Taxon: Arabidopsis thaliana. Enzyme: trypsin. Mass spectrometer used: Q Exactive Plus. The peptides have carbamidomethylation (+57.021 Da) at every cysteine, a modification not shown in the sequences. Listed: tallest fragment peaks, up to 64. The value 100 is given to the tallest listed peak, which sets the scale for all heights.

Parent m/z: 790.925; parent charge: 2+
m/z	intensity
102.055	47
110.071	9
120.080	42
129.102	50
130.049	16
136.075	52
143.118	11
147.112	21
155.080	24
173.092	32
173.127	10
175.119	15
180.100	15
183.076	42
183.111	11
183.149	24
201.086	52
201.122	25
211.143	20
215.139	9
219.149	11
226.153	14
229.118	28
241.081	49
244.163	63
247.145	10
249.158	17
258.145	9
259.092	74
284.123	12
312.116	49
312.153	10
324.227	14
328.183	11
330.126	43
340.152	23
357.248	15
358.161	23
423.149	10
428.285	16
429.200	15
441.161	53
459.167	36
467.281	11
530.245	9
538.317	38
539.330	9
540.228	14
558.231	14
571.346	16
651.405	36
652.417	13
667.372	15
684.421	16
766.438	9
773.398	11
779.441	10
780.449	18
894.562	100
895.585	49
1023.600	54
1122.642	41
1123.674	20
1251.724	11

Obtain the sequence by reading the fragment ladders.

The precursor has m/z 790.925 and charge 2+, which gives a neutral mass of 1579.835 Da.

y series from the C-terminal end, starting value H2O + H+ (19.018):
y1 147.112: +128.094 = K
y2 244.163: +97.051 = P
y3 357.248: +113.085 = L/I
y4 428.285: +71.037 = A
y5 571.346: +143.061 = E(+14.02)
y6 684.421: +113.075 = L/I
y8 894.562: +210.141 = possibly L/I + P
y9 1023.600: +129.038 = E
y11 1251.724: +228.124 = possibly D + L/I, or E + V
From the final y ion to the whole peptide (MH+): 329.12 = a gap, left open

b series, N-terminal end first, starting from the mass of a proton (1.007):
b2 201.086: +200.079 = possibly A + E
b3 330.126: +129.040 = E
b4 459.167: +129.041 = E
b5 558.231: +99.064 = V

Sequence with mass gaps: <200.079>EEVE<210.141>LE(+14.02)ALPK. Read L as L or I.

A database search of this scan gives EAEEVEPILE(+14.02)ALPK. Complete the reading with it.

- EA: calculated 200.080, observed 200.079
- PI: calculated 210.137, observed 210.141
The peptide's calculated mass is 1579.835 Da.

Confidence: 90%
Peak assignments:
147.112	y1
244.163	y2
357.248	y3
428.285	y4
571.346	y5
684.421	y6
894.562	y8
1023.600	y9
1251.724	y11
201.086	b2
330.126	b3
459.167	b4
558.231	b5
129.102	y1-H2O
226.153	y2-H2O
183.076	b2-H2O
312.116	b3-H2O
441.161	b4-H2O
540.228	b5-H2O
102.055	a1
173.092	a2
530.245	a5
183.149	int PI-CO
201.122	int EV-CO
211.143	int PI
229.118	int EV
241.081	int EE-H2O
259.092	int EE
324.227	int PIL
328.183	int LE(+14.02)A
358.161	int EEV
467.281	int PILE(+14.02)
538.317	int PILE(+14.02)A
651.405	int PILE(+14.02)AL